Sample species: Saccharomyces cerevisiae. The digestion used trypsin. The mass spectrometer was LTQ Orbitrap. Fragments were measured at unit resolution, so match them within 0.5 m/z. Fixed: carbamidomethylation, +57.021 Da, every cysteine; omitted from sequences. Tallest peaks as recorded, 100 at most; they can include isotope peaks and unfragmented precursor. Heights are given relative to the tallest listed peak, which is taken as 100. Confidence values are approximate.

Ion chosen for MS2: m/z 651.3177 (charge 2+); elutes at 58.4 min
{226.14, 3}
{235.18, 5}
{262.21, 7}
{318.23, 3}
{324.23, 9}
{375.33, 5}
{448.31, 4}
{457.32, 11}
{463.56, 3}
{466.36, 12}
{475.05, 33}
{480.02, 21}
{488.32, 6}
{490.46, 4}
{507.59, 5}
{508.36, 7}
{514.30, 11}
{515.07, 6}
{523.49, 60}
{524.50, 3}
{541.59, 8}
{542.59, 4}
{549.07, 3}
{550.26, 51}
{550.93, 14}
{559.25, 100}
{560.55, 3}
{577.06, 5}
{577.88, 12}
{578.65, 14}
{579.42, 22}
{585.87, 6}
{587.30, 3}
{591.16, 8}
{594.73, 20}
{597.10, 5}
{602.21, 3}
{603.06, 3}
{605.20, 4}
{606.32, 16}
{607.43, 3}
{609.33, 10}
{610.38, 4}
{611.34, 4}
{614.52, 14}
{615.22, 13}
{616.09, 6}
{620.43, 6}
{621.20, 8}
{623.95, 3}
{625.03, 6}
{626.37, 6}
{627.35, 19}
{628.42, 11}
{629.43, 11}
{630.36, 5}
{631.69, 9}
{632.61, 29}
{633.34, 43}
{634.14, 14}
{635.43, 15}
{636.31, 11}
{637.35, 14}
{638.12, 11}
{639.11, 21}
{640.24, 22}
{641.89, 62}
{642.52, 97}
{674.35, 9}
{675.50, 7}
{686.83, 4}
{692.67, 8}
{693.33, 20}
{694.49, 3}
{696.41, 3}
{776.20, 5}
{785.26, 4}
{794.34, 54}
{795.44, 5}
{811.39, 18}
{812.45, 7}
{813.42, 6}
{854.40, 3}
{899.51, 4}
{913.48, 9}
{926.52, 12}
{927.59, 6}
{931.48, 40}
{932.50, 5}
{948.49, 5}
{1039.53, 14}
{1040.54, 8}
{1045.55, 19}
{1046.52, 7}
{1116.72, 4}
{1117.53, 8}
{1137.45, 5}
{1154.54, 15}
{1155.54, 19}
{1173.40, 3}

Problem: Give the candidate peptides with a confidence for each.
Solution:
1. LAWHTSGTWDK [99%]

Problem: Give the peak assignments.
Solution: 559.25 [y9++], 642.52 [precursor-H2O++], 794.34 [y7], 550.26 [y9-H2O++], 931.48 [y8], 693.33 [y6], 594.73 [y10++], 1155.54 [b10], 606.32 [y5], 466.36 [y8++], 609.33 [b5], 1117.53 [y9], 508.36 [b4], 262.21 [y2], 1137.45 [b10-H2O], 795.44 [y7 isotope], 932.50 [y8 isotope], 448.31 [y3], 610.38 [b5 isotope], 696.41 [b6], 854.40 [b8], 694.49 [y6 isotope], 607.43 [y5 isotope]

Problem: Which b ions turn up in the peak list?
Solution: b4, b5, b6, b8 and b10.